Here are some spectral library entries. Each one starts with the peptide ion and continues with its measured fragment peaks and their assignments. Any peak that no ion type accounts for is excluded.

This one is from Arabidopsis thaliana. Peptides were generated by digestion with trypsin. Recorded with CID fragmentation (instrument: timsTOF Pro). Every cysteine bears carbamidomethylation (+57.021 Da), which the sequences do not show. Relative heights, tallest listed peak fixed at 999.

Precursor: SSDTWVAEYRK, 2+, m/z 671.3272
373.146(92) [b4-H2O],
391.153(169) [b4],
466.282(154) [y3],
526.793(57) [y8 2+],
549.239(144) [a5],
559.228(144) [b5-H2O],
577.232(52) [b5],
578.301(35) [y4-NH3],
595.326(103) [y4],
618.815(31) [y10-H2O 2+],
662.825(77) [prec-NH3 2+],
666.369(627) [y5],
765.443(374) [y6],
951.518(363) [y7],
1341.666(999) [prec]
Confidence in the match: 99%

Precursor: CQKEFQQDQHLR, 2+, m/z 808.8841
417.197(24) [b3],
425.267(11) [y3],
528.223(28) [b4-H2O],
546.242(74) [b4],
553.319(19) [y4],
668.358(26) [y5],
693.301(22) [b5],
728.872(21) [y11 2+],
796.428(31) [y6],
799.884(67) [prec-H2O 2+],
821.372(10) [b6],
1071.551(35) [y8],
1200.595(27) [y9],
1328.693(47) [y10],
1616.780(999) [prec]
Confidence in the match: 99%